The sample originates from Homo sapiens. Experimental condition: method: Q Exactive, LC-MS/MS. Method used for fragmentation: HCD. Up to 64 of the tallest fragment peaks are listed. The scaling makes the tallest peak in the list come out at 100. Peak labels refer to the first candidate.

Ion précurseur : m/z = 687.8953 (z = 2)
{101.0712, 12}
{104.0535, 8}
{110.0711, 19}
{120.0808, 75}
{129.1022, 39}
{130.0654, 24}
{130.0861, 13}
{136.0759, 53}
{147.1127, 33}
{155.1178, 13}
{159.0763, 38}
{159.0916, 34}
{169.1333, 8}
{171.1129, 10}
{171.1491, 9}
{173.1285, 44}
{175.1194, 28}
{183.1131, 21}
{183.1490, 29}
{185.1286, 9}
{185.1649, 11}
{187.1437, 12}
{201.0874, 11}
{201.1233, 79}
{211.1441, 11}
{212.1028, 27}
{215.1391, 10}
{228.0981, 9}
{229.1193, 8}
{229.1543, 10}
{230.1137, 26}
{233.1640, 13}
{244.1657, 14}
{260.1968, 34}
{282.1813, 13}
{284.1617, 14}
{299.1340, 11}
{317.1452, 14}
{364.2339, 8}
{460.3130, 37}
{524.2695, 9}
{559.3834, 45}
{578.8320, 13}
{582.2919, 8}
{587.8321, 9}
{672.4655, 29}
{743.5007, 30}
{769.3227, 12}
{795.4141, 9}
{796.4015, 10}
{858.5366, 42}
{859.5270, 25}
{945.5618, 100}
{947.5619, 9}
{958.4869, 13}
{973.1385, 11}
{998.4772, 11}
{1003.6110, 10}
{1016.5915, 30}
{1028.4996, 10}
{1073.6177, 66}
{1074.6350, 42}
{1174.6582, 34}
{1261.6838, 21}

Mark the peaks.
y1 +K 147.1127, y2 +L 260.1968, y4 +TV 460.3130, y5 +V 559.3834, y6 +I 672.4655, y7 +A 743.5007, y8 +D 858.5366, y9 +S 945.5618, y10 +A 1016.5915, y11 +G 1073.6177, y12 +T 1174.6582, y12 2+ 587.8321, y13 +S 1261.6838, b2 +LS 201.1233, y1-H2O 129.1022, y1-NH3 130.0861, y12-H2O 2+ 578.8320, b2-H2O 183.1131, b3-H2O 284.1617, a2 173.1285, int. TG 159.0763, int. AI 185.1286, int. TGA-H2O 212.1028, int. TGA 230.1137, int. STGA 317.1452

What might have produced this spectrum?
LSTGASDAIVTVLK (prob. 0.99)

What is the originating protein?
Alanine aminotransferase 1 (GPT, P24298), residues 156 to 169.

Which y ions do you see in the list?
y1, y2, y4, y5, y6, y7, y8, y9, y10, y11, y12 and y13.

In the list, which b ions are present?
b2.

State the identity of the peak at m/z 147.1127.
m/z 147.1127 = y1; the last residue (K), charge 1+.